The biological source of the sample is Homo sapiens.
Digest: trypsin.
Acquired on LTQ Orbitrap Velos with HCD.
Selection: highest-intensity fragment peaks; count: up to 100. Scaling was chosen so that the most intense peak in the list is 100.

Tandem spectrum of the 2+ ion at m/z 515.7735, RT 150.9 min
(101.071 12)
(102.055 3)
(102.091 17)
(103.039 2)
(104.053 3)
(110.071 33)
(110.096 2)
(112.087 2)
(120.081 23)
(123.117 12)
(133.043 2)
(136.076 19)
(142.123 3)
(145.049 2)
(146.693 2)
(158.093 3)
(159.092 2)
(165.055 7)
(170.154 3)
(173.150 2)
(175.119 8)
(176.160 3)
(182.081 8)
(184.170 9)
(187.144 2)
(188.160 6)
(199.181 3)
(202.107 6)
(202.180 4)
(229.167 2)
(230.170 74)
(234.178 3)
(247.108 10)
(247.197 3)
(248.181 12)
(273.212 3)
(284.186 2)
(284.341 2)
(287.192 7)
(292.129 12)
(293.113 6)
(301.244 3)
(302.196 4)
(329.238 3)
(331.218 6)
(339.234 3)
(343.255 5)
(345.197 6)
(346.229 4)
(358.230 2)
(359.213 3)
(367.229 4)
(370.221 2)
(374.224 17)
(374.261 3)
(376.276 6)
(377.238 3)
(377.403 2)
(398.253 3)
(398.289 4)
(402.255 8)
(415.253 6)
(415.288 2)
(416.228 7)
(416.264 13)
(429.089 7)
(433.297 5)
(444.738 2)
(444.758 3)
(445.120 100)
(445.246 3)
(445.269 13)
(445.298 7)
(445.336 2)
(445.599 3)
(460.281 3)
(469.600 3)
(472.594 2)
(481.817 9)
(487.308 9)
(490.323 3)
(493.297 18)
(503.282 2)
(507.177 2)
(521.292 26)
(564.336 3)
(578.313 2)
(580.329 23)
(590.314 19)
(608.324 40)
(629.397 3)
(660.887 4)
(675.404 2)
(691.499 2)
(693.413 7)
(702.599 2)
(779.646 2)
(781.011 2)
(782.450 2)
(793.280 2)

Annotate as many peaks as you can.
182.08 → y1 +Y
287.19 → b1 +[+229.1629]-G
374.22 → b2 +S
521.29 → b3 +F
608.32 → b4 +S
292.13 → y2-H2O
293.11 → y2-NH3
503.28 → b3-H2O
590.31 → b4-H2O
346.23 → a2
493.30 → a3
580.33 → a4
101.07 → Imm-Q
120.08 → Imm-F
136.08 → Imm-Y
230.17 → cleaved tag

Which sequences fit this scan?
[+229.1629]-GSFSIQY
Reliability: high, 95%

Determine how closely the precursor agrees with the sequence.
We calculate m/z 515.7740, so the error is -0.9 ppm.

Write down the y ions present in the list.
y1.

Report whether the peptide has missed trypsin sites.
Zero.